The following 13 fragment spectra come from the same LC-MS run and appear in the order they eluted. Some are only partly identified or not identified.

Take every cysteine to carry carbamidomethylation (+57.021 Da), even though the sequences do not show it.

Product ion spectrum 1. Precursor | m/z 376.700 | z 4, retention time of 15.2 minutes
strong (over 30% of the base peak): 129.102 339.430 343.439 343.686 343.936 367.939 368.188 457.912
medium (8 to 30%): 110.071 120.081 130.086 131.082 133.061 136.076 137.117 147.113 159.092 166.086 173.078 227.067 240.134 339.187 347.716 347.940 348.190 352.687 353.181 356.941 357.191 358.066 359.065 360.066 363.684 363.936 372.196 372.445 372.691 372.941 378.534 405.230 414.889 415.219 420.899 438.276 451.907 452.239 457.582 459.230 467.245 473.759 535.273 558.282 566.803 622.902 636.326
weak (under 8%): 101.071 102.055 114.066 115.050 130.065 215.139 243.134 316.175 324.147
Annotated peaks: y1 +K at 147.11 | y3 +YK at 438.28 | y5++ +KQ at 347.72 | y6++ +D at 405.23 | y7++ +H at 473.76 | y7+++ at 316.18 | y8++ +W at 566.80 | y9+++ +K at 420.90 | y10++++ +Q at 347.94 | y1-H2O at 129.10 | y1-NH3 at 130.09 | y8-NH3++ at 558.28 | b2-NH3 at 227.07 | p-H2O++++ at 372.20 | p-NH3++++ at 372.45 | int. KWH at 452.24 | Imm-Q at 101.07 | Imm-H at 110.07 | Imm-Y at 136.08 | Imm-W at 159.09 | y10++++ 13C at 348.19
Best match: DQKWHDKQYKK 99%
Molecular formula: C68H102N20O19; Source protein: Small ribosomal subunit protein uS12 (RPS23, P62266); Protein positions: 19-29; Stretches of unproven order: K7-Q8, Y9-K10

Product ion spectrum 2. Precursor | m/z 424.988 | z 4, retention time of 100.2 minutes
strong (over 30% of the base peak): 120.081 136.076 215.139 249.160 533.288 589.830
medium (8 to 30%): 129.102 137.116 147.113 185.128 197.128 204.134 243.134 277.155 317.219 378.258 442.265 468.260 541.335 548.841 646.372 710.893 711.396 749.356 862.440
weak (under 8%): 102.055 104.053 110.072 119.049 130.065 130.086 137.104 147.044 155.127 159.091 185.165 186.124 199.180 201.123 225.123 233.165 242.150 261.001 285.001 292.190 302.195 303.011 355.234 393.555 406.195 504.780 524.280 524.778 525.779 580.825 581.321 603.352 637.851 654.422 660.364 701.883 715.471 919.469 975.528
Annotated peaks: y1 +K at 147.11 | y2 +G at 204.13 | y3 +L at 317.22 | y9++ at 533.29 | y10++ +L at 589.83 | y10+++ at 393.56 | y11++ +L at 646.37 | y12++ +E at 710.89 | b2 +YL at 277.16 | b3 +E at 406.20 | b8++ at 504.78 | y1-H2O at 129.10 | y1-NH3 at 130.09 | y2-H2O at 186.12 | y9-H2O++ at 524.28 | y9-NH3++ at 524.78 | y10-H2O++ at 580.83 | y10-NH3++ at 581.32 | y12-H2O++ at 701.88 | a2 at 249.16 | int. LE-CO at 215.14 | int. LE-H2O at 225.12 | int. LE at 243.13 | Imm-E at 102.06 | Imm-Y at 136.08 | y12++ 13C at 711.40
Best match: YLELLGYRKEDLGK 99%
Molecular formula: C78H125N19O23; Source protein: Protein transport protein Sec31A (SEC31A, O94979); Protein positions: 489-502; Stretches of unproven order: Y1-L2, G6-R8, K9-D11

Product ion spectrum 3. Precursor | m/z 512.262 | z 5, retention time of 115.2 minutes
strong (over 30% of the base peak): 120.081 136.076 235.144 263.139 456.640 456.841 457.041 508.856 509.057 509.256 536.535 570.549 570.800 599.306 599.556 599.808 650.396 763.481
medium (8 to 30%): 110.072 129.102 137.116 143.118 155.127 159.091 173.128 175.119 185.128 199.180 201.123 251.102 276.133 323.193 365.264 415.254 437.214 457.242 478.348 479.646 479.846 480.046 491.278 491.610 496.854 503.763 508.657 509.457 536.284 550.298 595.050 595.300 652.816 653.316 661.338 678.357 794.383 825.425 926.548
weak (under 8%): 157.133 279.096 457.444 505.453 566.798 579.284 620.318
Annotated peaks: y1 +R at 175.12 | y6++ at 323.19 | y12+++ at 491.28 | y18^5 at 456.64 | y19^5 +D at 479.65 | b2 +YD at 279.10 | b13+++ at 595.30 | a2 at 251.10 | p-H2O^5 at 508.66 | p-NH3^5 at 508.86 | Imm-H at 110.07 | Imm-Y at 136.08 | Imm-W at 159.09 | y18^5 13C at 456.84 | y18^5 13C2 at 457.04 | y18^5 13C3 at 457.24 | y19^5 13C at 479.85 | y19^5 13C2 at 480.05 | y12+++ 13C at 491.61 | p-NH3^5 13C at 509.06 | p-NH3^5 13C2 at 509.26 | p-NH3^5 13C3 at 509.46
Best match: YDHQREQELREWIEGVTGRR 90%
Molecular formula: C109H169N37O35; Source protein: Calponin-1 (CNN1, P51911); Protein positions: 26-45; Stretches of unproven order: H3-E8, L9-I13, G15-R19

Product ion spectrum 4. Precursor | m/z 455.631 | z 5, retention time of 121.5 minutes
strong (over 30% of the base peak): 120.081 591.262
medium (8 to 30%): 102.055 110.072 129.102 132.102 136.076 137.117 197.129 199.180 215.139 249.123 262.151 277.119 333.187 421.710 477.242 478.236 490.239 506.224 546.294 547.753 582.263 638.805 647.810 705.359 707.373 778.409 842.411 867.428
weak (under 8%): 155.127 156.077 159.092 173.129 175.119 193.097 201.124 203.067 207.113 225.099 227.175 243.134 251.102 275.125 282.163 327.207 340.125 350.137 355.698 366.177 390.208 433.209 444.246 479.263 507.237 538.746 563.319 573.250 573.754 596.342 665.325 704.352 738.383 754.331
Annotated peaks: y1 +R at 175.12 | y2 +S at 262.15 | y3 +Q at 390.21 | y4 +S at 477.24 | y6 +LD at 705.36 | y7 +H at 842.41 | y7++ at 421.71 | y8++ +H at 490.24 | y9++ +N(deam) at 547.75 | y11++ +LS at 647.81 | y12++ +L at 704.35 | b4 at 444.25 | b6 +FF at 738.38 | b7 +E at 867.43 | y9-H2O++ at 538.75 | y10-H2O++ at 582.26 | y11-H2O++ at 638.81 | int. LS-CO at 173.13 | int. LL-CO at 199.18 | int. LS at 201.12 | int. SD at 203.07 | int. EL-CO at 215.14 | int. LL at 227.18 | int. EL at 243.13 | int. FE-CO at 249.12 | int. HH at 275.13 | int. FE at 277.12 | int. SN(deam)H at 340.13 | int. SDF at 350.14 | int. HLD at 366.18 | Imm-E at 102.06 | Imm-H at 110.07 | Imm-F at 120.08
Best match: IKSDFFELLSN(deam)HHLDSQSR 99%
Molecular formula: C100H152N28O33; Source protein: Transcription elongation regulator 1 (TCERG1, O14776); Protein positions: 795-813; Stretches of unproven order: I1-D4, L9-S10, L14-D15

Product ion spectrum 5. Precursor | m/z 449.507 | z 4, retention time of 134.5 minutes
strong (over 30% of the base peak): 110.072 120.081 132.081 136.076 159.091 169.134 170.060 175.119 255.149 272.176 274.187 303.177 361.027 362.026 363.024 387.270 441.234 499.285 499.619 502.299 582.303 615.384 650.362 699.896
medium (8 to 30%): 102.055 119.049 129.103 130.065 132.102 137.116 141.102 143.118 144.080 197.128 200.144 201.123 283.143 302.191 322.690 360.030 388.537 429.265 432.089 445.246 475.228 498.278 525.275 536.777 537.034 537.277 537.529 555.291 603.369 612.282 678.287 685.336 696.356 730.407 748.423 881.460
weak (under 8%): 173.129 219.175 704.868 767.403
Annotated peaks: y1 +R at 175.12 | y2 +V at 274.19 | y3 +L at 387.27 | y4 +D at 502.30 | y5 +L at 615.38 | y6 +D at 730.41 | y10++ at 650.36 | y11++ +V at 699.90 | y12++ +P at 748.42 | y12+++ at 499.29 | b11++ at 704.87 | b9-NH3++ at 582.30 | b11-NH3++ at 696.36 | a2 at 272.18 | p-NH3++++ at 445.25 | int. PVLRH at 603.37 | Imm-H at 110.07 | Imm-Y at 136.08 | Imm-W at 159.09 | y12+++ 13C at 499.62
Best match: WLPVLRHYDLDLVR 99%
Molecular formula: C85H131N23O20; Source protein: N-acylethanolamine-hydrolyzing acid amidase (NAAA, Q02083); Protein positions: 48-61; Stretches of unproven order: W1-L2, L5-Y8

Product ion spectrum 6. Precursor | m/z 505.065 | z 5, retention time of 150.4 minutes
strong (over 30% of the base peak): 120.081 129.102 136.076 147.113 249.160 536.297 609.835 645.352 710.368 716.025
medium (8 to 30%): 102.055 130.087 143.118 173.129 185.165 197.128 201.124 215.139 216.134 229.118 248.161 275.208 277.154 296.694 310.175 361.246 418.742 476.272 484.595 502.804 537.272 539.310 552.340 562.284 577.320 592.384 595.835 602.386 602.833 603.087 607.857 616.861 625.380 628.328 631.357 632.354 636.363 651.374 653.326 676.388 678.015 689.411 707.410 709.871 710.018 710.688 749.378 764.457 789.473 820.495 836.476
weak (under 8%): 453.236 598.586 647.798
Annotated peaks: y1 +K at 147.11 | y2 +K at 275.21 | y5 +GFI at 592.38 | y5++ at 296.69 | y6 +D at 707.41 | y7 +L at 820.50 | y8++ +M at 476.27 | b2 +YI at 277.15 | b20+++ at 749.38 | y1-H2O at 129.10 | y1-NH3 at 130.09 | y11-H2O++ at 645.35 | a2 at 249.16 | Imm-E at 102.06 | Imm-F at 120.08 | Imm-Y at 136.08
Best match: YIVNGSHEANKLQDMLDGFIKK via the M+1 peak 60%; YIVN(deam)GSHEANKLQDMLDGFIKK 20%

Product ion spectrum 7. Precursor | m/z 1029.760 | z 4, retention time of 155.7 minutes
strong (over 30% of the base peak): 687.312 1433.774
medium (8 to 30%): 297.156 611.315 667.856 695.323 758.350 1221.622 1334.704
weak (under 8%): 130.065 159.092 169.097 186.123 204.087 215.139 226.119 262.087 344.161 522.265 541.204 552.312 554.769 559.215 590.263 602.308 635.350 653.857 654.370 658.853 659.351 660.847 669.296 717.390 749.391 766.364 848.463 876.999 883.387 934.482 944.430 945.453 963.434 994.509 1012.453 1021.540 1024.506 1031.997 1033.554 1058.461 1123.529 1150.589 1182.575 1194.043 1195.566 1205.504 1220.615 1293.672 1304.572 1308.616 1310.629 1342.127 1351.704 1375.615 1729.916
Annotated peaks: y5 at 590.26 | y6 +P at 687.31 | y6++ at 344.16 | y7 +A at 758.35 | y8 +W at 944.43 | y9 +N at 1058.46 | y10 +M(ox) at 1205.50 | y11 +V at 1304.57 | y12 +A at 1375.62 | y20++ at 1194.04 | y23++ +PAQ at 1342.13 | b2 +IT at 215.14 | b9 at 1021.54 | b10 +E at 1150.59 | b11 +A at 1221.62 | b11++ at 611.32 | b12 +L at 1334.70 | b12++ at 667.86 | b13 +V at 1433.77 | b13++ at 717.39 | b16 +PAQ at 1729.92 | y6-H2O at 669.30 | b11-H2O++ at 602.31 | b12-H2O++ at 658.85 | b12-NH3++ at 659.35 | int. PA at 169.10 | int. QP at 226.12 | int. M(ox)N at 262.09 | int. PAQ at 297.16 | int. PAQPQ at 522.27 | int. PPGCE at 541.20 | int. PQLNV at 552.31 | int. PAQPQL at 635.35 | Imm-W at 159.09
Best match: ITSVVQQHQEALVPAQPQLNVCNWAVM(ox)NWAPPGCEK 90%
Molecular formula: C180H279N51O54S3; Source protein: N-acetylgalactosamine-6-sulfatase (GALNS, P34059); Protein positions: 468-503; Stretches of unproven order: I1-T2, S3-Q9, P14-Q16, P17-W24, P32-K36

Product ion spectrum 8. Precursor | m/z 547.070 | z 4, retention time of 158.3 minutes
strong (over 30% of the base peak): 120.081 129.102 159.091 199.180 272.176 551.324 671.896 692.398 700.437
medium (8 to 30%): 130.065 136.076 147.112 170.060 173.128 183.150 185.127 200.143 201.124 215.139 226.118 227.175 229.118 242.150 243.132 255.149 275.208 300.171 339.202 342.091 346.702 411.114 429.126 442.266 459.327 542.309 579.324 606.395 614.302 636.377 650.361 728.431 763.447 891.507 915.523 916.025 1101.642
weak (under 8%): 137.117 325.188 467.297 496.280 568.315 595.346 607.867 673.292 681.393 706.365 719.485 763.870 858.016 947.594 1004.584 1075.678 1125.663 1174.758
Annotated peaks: y1 +K at 147.11 | y2 +K at 275.21 | y4 +AI at 459.33 | y5 +F at 606.40 | y6 +I at 719.49 | y8 +DI at 947.59 | y9 +K at 1075.68 | y10 +V at 1174.76 | y12++ +PQ at 700.44 | y12+++ at 467.30 | y15++ +N(deam)SI at 858.02 | y16++ +D at 915.52 | b2 +IL at 227.18 | b6 at 673.29 | y1-H2O at 129.10 | a2 at 199.18 | int. PQV at 325.19 | int. IPQ at 339.20 | int. PQVKDI at 681.39 | Imm-F at 120.08 | y16++ 13C at 916.03
Best match: ILEDN(deam)SIPQVKDIIFAIKK 95%
Molecular formula: C101H169N23O30; Source protein: Pyruvate dehydrogenase E1 component subunit beta, mitochondrial (PDHB, P11177); Protein positions: 337-355; Stretches of unproven order: N5-S6, P8-Q9, D12-I13, A16-I17

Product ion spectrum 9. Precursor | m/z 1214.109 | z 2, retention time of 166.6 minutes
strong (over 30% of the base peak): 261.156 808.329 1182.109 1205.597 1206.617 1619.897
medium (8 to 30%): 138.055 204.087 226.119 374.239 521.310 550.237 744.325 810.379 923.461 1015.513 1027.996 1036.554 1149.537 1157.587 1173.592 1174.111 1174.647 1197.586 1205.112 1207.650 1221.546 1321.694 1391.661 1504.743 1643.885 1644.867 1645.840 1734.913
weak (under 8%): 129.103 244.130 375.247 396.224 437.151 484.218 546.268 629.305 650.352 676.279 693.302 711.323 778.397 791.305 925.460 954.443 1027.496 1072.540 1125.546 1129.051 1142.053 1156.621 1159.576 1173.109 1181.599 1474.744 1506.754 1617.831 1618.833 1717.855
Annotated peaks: y2 +NK at 261.16 | y3 +I at 374.24 | y4 +F at 521.31 | y5 +E at 650.35 | y6 +C at 810.38 | y7 +L at 923.46 | y8 +I at 1036.55 | y11 +DGI at 1321.69 | y14 +GLK at 1619.90 | y15 +D at 1734.91 | y19++ at 1129.05 | b5 at 546.27 | b6 +M(ox) at 693.30 | b7 +D at 808.33 | b11 at 1221.55 | b13 +GI at 1391.66 | b14 +I at 1504.74 | b15 +L at 1617.83 | b18++ +CEF at 1027.50 | y1-H2O at 129.10 | y2-NH3 at 244.13 | b6-CH4SO at 629.31 | b6-NH3 at 676.28 | b7-NH3 at 791.31 | p-CH4SO++ at 1182.11 | p-H2O++ at 1205.11 | p-NH3++ at 1205.60 | int. CEF at 437.15 | int. LCEF at 550.24 | b18++ 13C at 1028.00 | b15 13C at 1618.83
Best match: IGNNFM(ox)DGLKDGIILCEFINK 99%
Molecular formula: C107H171N27O33S2; Source protein: Calponin-1 (CNN1, P51911); Protein positions: 46-66; Stretches of unproven order: I1-G2, N3-F5, G8-K10, G12-I13, N20-K21

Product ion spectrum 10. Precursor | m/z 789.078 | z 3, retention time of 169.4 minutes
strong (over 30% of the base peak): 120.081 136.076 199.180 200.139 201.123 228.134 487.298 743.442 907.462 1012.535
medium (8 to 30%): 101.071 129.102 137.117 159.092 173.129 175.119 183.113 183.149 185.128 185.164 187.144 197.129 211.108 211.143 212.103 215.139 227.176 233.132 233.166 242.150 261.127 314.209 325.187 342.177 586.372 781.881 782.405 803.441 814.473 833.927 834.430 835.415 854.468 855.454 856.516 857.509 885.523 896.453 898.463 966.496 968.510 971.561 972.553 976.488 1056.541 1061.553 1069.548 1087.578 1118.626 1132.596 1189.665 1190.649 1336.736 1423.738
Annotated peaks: y1 +R at 175.12 | y6 at 743.44 | y7 +I at 856.52 | y8 +D at 971.56 | y9 +F at 1118.63 | y10 +A at 1189.67 | y11 +F at 1336.74 | y12 +S at 1423.74 | y14++ +NE at 833.93 | y15++ +F at 907.46 | y17++ +PI at 1012.54 | y18++ +N at 1069.55 | b2 +NL at 228.13 | b3 +N at 342.18 | y15-H2O++ at 898.46 | b2-NH3 at 211.11 | a2 at 200.14 | int. PI-CO at 183.15 | int. PI at 211.14 | int. NP at 212.10 | int. LNP at 325.19 | Imm-F at 120.08 | y14++ 13C at 834.43
Best match: NLNPIFNESFAFDIPTEKLR 99%
Molecular formula: C109H165N27O32; Source protein: Synaptotagmin-7 (SYT7, O43581); Protein positions: 328-347; Stretches of unproven order: N1-L2, P4-I5, N7-E8, P15-L19

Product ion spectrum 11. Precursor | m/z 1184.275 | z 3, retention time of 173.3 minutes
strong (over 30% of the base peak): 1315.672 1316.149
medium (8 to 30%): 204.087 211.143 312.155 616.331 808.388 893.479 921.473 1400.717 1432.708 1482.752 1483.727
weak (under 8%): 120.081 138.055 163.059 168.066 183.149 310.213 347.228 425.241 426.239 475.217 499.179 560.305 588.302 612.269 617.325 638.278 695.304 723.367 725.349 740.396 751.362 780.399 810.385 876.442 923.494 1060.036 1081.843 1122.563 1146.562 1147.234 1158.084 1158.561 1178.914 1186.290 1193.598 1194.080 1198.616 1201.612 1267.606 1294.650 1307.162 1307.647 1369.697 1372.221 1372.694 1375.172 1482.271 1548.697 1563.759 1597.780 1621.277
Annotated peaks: y3 +VTK at 347.23 | y6 +PGD at 616.33 | y8 +PY at 876.44 | y14 at 1432.71 | y22++ at 1122.56 | y23++ +A at 1158.08 | y24++ +A at 1193.60 | y26++ +PF at 1315.67 | y27++ +I at 1372.22 | y28++ +G at 1400.72 | y29++ +Y at 1482.27 | y30++ +Y at 1563.76 | y31++ +D at 1621.28 | b2 +LP at 211.14 | b3 +V at 310.21 | b4 +D at 425.24 | b5 +Y at 588.30 | b6 +Y at 751.36 | b7 +G at 808.39 | b8 +I at 921.47 | b12 at 1307.65 | b20++ at 1060.04 | y11-NH3 at 1158.56 | y26-NH3++ at 1307.16 | a2 at 183.15 | a5 at 560.31 | a6 at 723.37 | a8 at 893.48 | int. PVD at 312.16 | int. PVDY at 475.22 | int. DYYG at 499.18 | int. PVDYY at 638.28 | int. PVDYYG at 695.30 | Imm-F at 120.08
Best match: LPVDYYGIPFAAPTALASRDGSLANNPYPGDVTK 90%
Molecular formula: C162H244N40O50; Source protein: Ubiquitin-associated protein 2 (UBAP2, Q5T6F2); Protein positions: 835-868; Stretches of unproven order: L1-P2, P9-F10, P13-D20, G21-N26, P27-Y28, P29-D31, V32-K34

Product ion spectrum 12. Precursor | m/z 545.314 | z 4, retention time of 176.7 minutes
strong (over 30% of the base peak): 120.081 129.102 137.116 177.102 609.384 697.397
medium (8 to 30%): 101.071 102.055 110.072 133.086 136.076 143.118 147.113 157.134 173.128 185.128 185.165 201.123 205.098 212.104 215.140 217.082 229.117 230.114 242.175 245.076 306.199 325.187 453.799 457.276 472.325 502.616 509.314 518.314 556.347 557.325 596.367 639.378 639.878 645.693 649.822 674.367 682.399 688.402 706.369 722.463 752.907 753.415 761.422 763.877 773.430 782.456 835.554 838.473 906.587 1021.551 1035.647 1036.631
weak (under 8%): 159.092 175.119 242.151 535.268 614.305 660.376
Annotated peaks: y1 +R at 175.12 | y4 +AIL at 472.33 | y5 +H at 609.38 | y6 +I at 722.46 | y7 +L at 835.55 | y8 +A at 906.59 | y8++ at 453.80 | y9++ +E at 518.31 | y11++ +GV at 596.37 | y12++ +S at 639.88 | y13++ +N(deam) at 697.40 | y14++ +Q at 761.42 | b4 at 457.28 | b5 +V at 556.35 | y9-H2O++ at 509.31 | y14-NH3++ at 752.91 | b6-H2O at 639.38 | Imm-Q at 101.07 | Imm-E at 102.06 | Imm-H at 110.07 | y14-NH3++ 13C at 753.42
Best match: NKTLVTQN(deam)SGVEALIHAILR 95%
Molecular formula: C95H164N28O30; Source protein: Junction plakoglobin (JUP, P14923); Protein positions: 425-444; Stretches of unproven order: N1-L4, G10-V11, A17-L19

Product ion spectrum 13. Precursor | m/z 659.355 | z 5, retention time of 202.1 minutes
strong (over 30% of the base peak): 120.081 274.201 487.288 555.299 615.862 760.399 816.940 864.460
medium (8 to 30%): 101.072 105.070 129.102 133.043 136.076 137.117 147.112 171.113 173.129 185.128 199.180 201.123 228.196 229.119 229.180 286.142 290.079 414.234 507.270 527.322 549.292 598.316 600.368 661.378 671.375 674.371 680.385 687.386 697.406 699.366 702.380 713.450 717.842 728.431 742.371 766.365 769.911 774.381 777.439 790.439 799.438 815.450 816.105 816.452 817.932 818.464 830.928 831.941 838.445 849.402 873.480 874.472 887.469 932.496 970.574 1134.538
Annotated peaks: y1 +K at 147.11 | y5 at 487.29 | y7 +LQ at 728.43 | y9 +NK at 970.57 | y11++ +FI at 615.86 | y12++ +E at 680.39 | y13++ +C at 760.40 | y13+++ at 507.27 | y14++ +L at 816.94 | y15++ +I at 873.48 | y22+++ at 815.45 | y23+++ +M(ox) at 864.46 | b5 at 555.30 | b7 +FM(ox) at 849.40 | b10 +DGL at 1134.54 | b13++ +KDG at 717.84 | b14++ +I at 774.38 | b15++ +I at 830.93 | b16++ +L at 887.47 | y1-H2O at 129.10 | y6-NH3 at 598.32 | y12-H2O++ at 671.38 | int. IG at 171.11 | int. DGL at 286.14 | int. CE at 290.08 | int. DGLK at 414.23 | Imm-Q at 101.07 | Imm-F at 120.08 | Imm-C(cam) at 133.04
Best match: RIGNNFM(ox)DGLKDGIILCEFINKLQPGSVK 99%
Molecular formula: C145H238N40O43S2; Source protein: Calponin-1 (CNN1, P51911); Protein positions: 45-73; Stretches of unproven order: R1-N5, D8-L10, K11-G13, F19-I20, N21-K22, L23-Q24, P25-V28

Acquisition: The sample was prepared from Homo sapiens. Conditions of this sample: material: prostate tissue, FFPE radical prostatectomy; extract: whole cell protein extract, FASP digest; method: super-SILAC spike-in, SAX fractionation, Q Exactive. Cleavage enzyme: trypsin. The experiment used HCD for fragmentation.